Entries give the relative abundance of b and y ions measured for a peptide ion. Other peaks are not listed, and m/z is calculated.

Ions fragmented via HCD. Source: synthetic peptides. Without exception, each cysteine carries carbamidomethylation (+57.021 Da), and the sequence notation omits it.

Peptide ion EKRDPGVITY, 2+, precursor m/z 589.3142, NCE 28
(182.081) 30 (y1)
(283.129) 100 (y2)
(391.711) 27 (b7++)
(396.213) 9 (y3)
(414.246) 3 (b3)
(448.253) 79 (b8++)
(498.777) 68 (b9++)
(524.793) 8 (y9++)
(529.273) 64 (b4)
(626.326) 2 (b5)
(649.356) 28 (y6)
(683.347) 6 (b6)
(782.416) 79 (b7)
(895.500) 94 (b8)
(920.484) 4 (y8)
(996.547) 7 (b9)

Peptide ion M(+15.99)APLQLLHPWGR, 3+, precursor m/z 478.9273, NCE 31
(175.119) 14 (y1)
(219.080) 23 (b2)
(232.140) 3 (y2)
(258.140) 20 (y4++)
(326.669) 9 (y5++)
(383.211) 6 (y6++)
(418.220) 8 (y3)
(439.753) 6 (y7++)
(503.783) 15 (y8++)
(515.273) 100 (y4)
(560.325) 23 (y9++)
(608.851) 53 (y10++)
(644.370) 6 (y11++)
(652.331) 54 (y5)
(765.415) 24 (y6)
(783.443) 4 (b7)
(878.500) 24 (y7)
(1006.558) 18 (y8)
(1119.642) 4 (y9)

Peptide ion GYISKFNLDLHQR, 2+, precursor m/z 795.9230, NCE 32
(175.119) 47 (y1)
(221.092) 24 (b2)
(334.176) 19 (b3)
(421.208) 14 (b4)
(440.236) 28 (y3)
(553.320) 35 (y4)
(585.823) 24 (y9++)
(629.339) 30 (y10++)
(668.347) 30 (y5)
(696.372) 17 (b6)
(781.432) 17 (y6)
(895.474) 54 (y7)
(1042.543) 100 (y8)
(1170.638) 15 (y9)
(1257.670) 52 (y10)

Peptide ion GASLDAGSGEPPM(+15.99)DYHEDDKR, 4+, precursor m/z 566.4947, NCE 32
(129.066) 13 (b2)
(175.119) 11 (y1)
(216.098) 10 (b3)
(303.214) 51 (y2)
(329.182) 2 (b4)
(331.659) 1 (y5++)
(400.188) 3 (y6++)
(418.241) 4 (y3)
(441.187) 5 (y10+++)
(473.538) 52 (y11+++)
(481.720) 8 (y7++)
(515.246) 2 (b6)
(533.268) 5 (y4)
(539.233) 3 (y8++)
(572.267) 2 (b7)
(612.751) 4 (y9++)
(659.299) 2 (b8)
(661.278) 35 (y10++)
(709.804) 100 (y11++)
(716.321) 2 (b9)
(774.325) 2 (y12++)
(799.369) 5 (y6)
(802.836) 4 (y13++)
(865.852) 2 (b17++)
(874.863) 2 (y15++)
(910.381) 2 (y16++)
(962.433) 6 (y7)
(967.895) 1 (y17++)
(1077.460) 3 (y8)
(1418.600) 1 (y11)